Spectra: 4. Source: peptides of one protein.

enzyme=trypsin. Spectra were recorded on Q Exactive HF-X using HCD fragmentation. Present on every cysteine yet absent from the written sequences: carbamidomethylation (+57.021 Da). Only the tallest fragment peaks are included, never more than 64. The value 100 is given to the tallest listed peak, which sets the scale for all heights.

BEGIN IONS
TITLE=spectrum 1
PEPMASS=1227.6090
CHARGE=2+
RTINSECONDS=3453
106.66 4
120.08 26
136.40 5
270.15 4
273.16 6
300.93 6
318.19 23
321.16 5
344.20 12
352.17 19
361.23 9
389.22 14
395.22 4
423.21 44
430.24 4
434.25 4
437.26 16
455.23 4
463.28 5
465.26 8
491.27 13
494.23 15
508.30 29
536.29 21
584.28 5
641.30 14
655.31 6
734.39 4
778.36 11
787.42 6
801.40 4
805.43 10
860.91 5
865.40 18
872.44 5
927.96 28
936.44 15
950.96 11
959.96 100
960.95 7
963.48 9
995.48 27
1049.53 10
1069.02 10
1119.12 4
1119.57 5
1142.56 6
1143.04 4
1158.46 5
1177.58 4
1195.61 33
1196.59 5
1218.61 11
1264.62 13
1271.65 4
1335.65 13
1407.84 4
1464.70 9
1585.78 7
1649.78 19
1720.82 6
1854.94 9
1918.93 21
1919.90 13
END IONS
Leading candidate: LGFFAPTAGQEASQLASHFAM[Oxidation]EK [near certain]
What each peak is: {"y4": 494.23, "y5": 641.30, "y6": 778.36, "y7": 865.40, "y8": 936.44, "y9": 1049.53, "y10": 1177.58, "y11": 1264.62, "y12": 1335.65, "y13": 1464.70, "y15": 1649.78, "y16": 1720.82, "y16^2": 860.91, "y18": 1918.93, "y18^2": 959.96, "y19^2": 995.48, "y20^2": 1069.02, "y21^2": 1142.56, "b3": 318.19, "b4": 465.26, "b5": 536.29, "b7": 734.39, "b8": 805.43, "y4-CH4SO": 430.24, "y7-CH4SO": 801.40, "y8-CH4SO": 872.44, "y12-CH4SO": 1271.65, "y15-CH4SO": 1585.78, "y18-CH4SO^2": 927.96, "y18-H2O^2": 950.96, "y19-CH4SO^2": 963.48, "b8-H2O": 787.42, "a4": 437.26, "a5": 508.30, "p-CH4SO^2": 1195.61, "p-H2O^2": 1218.61, "internal APT": 270.15, "internal GFF": 352.17, "internal GFFA": 423.21, "internal PTAGQ": 455.23, "internal PTAGQE": 584.28, "imm(F)": 120.08}

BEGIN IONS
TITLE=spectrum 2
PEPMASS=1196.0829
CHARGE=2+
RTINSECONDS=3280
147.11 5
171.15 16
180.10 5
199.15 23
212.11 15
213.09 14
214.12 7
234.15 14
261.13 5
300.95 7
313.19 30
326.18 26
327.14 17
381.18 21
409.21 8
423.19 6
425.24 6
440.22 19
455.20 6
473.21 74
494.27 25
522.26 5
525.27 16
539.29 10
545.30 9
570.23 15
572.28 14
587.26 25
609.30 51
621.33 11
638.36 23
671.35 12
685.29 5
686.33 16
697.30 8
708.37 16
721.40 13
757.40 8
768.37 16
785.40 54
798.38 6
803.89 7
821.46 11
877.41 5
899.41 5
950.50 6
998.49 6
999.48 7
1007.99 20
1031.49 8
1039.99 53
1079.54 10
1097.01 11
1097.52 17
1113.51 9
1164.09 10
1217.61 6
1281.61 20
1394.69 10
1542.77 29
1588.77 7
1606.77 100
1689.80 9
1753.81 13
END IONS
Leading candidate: VVNPDLM[Oxidation]PDLSDEELVDLM[Oxidation]SK [near certain]
What each peak is: {"y1": 147.11, "y2": 234.15, "y3": 381.18, "y4": 494.27, "y5": 609.30, "y6": 708.37, "y7": 821.46, "y8": 950.50, "y9": 1079.54, "y11": 1281.61, "y12": 1394.69, "y14": 1606.77, "y14^2": 803.89, "y15": 1753.81, "y15^2": 877.41, "y18^2": 1039.99, "y19^2": 1097.01, "b2": 199.15, "b3": 313.19, "b5": 525.27, "b6": 638.36, "b7": 785.40, "y5-CH4SO": 545.30, "y11-CH4SO": 1217.61, "y14-CH4SO": 1542.77, "y14-H2O": 1588.77, "y15-CH4SO": 1689.80, "y18-CH4SO^2": 1007.99, "b6-NH3": 621.33, "b7-CH4SO": 721.40, "b7-NH3": 768.37, "a2": 171.15, "a7": 757.40, "p-CH4SO^2": 1164.09, "internal NP": 212.11, "internal PD": 213.09, "internal VN": 214.12, "internal LM[Oxidation]": 261.13, "internal PDL": 326.18, "internal NPD": 327.14, "internal NPDL": 440.22, "internal PDLM[Oxidation]": 473.21, "internal PDLM[Oxidation]PD": 685.29, "y19^2+i": 1097.52}

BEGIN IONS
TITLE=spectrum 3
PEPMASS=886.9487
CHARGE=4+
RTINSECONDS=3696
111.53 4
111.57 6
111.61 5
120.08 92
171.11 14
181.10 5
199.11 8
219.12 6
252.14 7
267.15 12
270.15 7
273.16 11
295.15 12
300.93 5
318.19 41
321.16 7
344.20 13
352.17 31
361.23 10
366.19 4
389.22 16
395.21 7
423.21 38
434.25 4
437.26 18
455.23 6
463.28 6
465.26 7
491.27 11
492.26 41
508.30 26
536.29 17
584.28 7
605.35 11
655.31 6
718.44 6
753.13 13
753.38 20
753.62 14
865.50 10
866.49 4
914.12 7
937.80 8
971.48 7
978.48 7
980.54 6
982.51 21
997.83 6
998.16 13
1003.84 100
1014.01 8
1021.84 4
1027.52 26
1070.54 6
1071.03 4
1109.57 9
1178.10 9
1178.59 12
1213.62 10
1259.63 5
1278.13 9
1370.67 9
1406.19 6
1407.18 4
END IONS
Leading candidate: LGFFAPTAGQEASQLASHFAM[Oxidation]EKEDFLLPGYR [near certain]
What each peak is: {"y3": 395.21, "y4": 492.26, "y5": 605.35, "y6": 718.44, "y7": 865.50, "y8": 980.54, "y9": 1109.57, "y16^2": 978.48, "y17^2": 1014.01, "y18^2": 1070.54, "y20^2": 1178.10, "y21^2": 1213.62, "y22^2": 1278.13, "y24^2": 1370.67, "y24^3": 914.12, "y25^2": 1406.19, "y25^3": 937.80, "y26^3": 971.48, "y27^3": 1003.84, "y28^3": 1027.52, "b2": 171.11, "b3": 318.19, "b4": 465.26, "b5": 536.29, "y2-NH3": 321.16, "b13-H2O": 1259.63, "a4": 437.26, "a5": 508.30, "internal PT-H2O": 181.10, "internal PT": 199.11, "internal FA": 219.12, "internal APT-H2O": 252.14, "internal FF-CO": 267.15, "internal APT": 270.15, "internal FF": 295.15, "internal GFF": 352.17, "internal FFA": 366.19, "internal GFFA": 423.21, "internal PTAGQ": 455.23, "internal PTAGQE": 584.28, "imm(F)": 120.08}

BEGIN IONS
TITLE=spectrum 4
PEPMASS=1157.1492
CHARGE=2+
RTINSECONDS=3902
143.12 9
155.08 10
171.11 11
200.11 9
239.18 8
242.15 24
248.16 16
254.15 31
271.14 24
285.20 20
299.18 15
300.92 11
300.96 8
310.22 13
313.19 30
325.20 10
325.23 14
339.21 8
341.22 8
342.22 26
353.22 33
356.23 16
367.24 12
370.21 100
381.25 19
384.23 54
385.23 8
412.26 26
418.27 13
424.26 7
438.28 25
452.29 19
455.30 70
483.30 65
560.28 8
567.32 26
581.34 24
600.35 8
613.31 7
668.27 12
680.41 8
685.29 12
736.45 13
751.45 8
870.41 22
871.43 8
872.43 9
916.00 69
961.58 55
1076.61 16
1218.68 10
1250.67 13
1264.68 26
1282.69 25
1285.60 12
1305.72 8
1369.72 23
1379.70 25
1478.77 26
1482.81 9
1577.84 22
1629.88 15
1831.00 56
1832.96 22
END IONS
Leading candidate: AVAAGIPGVVVDGMDPLAVYAVTK [near certain]
What each peak is: {"y2": 248.16, "y4": 418.27, "y5": 581.34, "y6": 680.41, "y7": 751.45, "y9": 961.58, "y10": 1076.61, "y12": 1264.68, "y13": 1379.70, "y14": 1478.77, "y15": 1577.84, "y18": 1831.00, "y18^2": 916.00, "b2": 171.11, "b3": 242.15, "b4": 313.19, "b5": 370.21, "b6": 483.30, "b9": 736.45, "a2": 143.12, "a4": 285.20, "a5": 342.22, "a6": 455.30, "internal PG": 155.08, "internal AAG": 200.11, "internal PGV": 254.15, "internal VAAG": 299.18, "internal AGIP": 339.21, "internal PGVV": 353.22, "internal IPGV": 367.24, "internal PLAV": 381.25, "internal PGVVV": 452.29, "internal PGVVVD": 567.32}

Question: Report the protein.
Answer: Pyruvate dehydrogenase E1 component subunit alpha (pdhA, A0AAW9K911, Carnobacterium maltaromaticum).

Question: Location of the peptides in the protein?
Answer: VVNPDLMPDLSDEELVDLMSK (34-54), LGFFAPTAGQEASQLASHFAMEK (74-96), LGFFAPTAGQEASQLASHFAMEKEDFLLPGYR (74-105), AVAAGIPGVVVDGMDPLAVYAVTK (225-248).

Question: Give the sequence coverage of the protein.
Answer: 77 of 370 residues, which is 21%.